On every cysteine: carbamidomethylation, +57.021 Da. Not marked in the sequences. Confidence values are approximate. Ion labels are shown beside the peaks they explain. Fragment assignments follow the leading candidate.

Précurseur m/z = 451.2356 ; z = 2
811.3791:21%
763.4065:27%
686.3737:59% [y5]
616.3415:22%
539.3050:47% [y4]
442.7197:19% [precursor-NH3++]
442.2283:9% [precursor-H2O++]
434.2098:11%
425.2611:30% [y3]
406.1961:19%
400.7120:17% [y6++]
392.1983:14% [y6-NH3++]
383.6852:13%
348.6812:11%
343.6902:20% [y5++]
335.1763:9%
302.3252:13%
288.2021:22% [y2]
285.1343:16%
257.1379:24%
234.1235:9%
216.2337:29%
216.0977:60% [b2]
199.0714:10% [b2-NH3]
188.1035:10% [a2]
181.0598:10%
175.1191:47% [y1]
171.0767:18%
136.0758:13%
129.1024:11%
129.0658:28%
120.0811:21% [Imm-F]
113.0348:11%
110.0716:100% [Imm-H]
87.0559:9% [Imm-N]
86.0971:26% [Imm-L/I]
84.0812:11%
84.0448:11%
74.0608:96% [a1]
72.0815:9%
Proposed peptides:
1. TNFNHLR | 99%
Calculated monoisotopic mass: 900.4566 Da; Error: +0.1 ppm; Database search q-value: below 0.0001; Neutral mass: 900.457 Da

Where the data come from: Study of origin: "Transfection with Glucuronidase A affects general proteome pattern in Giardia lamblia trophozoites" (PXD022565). The sample was prepared from Giardia duodenalis assemblage B. The proteins were cleaved with trypsin. Fragment spectra were generated by HCD and measured on Q Exactive HF.